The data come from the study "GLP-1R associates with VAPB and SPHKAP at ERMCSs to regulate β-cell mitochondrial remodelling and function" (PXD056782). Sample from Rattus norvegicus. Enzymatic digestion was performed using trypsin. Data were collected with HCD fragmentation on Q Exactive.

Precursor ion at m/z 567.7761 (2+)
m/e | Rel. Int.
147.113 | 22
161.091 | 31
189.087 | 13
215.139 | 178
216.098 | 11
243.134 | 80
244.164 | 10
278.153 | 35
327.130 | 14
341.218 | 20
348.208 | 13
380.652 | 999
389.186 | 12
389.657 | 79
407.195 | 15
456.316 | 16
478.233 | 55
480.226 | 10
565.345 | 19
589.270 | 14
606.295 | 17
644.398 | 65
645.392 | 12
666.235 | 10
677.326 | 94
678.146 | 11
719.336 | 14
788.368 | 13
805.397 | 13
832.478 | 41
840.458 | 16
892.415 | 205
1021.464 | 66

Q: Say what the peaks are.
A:
147.11  y1
215.14  a2
243.13  b2
278.15  y2
389.19  y3-H2O
407.20  y3
478.23  y4
589.27  y5-NH3
606.30  y5
677.33  y6
788.37  y7-NH3
805.40  y7
892.42  y8
1021.46  y9

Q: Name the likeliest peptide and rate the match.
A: IESQAQAEMK (99%)